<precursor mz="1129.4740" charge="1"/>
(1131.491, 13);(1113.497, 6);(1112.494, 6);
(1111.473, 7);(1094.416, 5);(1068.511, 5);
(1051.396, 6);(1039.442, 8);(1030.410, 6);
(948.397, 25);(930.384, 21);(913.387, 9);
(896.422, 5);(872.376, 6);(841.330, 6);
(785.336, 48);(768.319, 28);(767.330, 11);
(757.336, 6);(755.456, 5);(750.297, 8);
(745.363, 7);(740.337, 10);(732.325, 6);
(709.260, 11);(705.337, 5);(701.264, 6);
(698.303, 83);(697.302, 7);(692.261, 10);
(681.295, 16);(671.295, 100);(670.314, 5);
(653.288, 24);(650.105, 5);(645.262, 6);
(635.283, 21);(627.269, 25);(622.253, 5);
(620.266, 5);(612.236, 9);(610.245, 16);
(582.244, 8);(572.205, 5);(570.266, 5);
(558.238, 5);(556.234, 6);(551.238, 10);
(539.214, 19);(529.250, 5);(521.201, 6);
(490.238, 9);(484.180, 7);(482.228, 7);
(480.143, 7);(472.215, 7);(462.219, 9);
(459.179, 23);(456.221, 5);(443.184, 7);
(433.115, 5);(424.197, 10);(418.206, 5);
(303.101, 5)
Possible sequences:
1. SEQNPAASYY (very high)
Modifications: none
Mass error: -5.0 ppm
Bond coverage: 7 of 9
Protein's organism: Homo sapiens
Order not fixed by the main ion series: S1-E2, Q3-N4
Peak annotations:
671.30 y6
698.30 b7
785.34 b8
768.32 b8-NH3
627.27 b6
948.40 b9
653.29 y6-H2O
459.18 b4
930.38 b9-H2O
610.25 b6-NH3
767.33 b8-H2O
913.39 y8
757.34 a8
556.23 b5
670.31 a7

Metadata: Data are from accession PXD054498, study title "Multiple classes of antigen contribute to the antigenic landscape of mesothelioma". Sample origin: Homo sapiens. Sample conditions: material: pleural effusion cells; clinical group: epithelioid malignant pleural mesothelioma; extract: HLA class I peptides (W6/32 immunoprecipitation). Measurement was carried out with no protease digestion. These spectra were measured on Bruker Daltonics timsTOF series.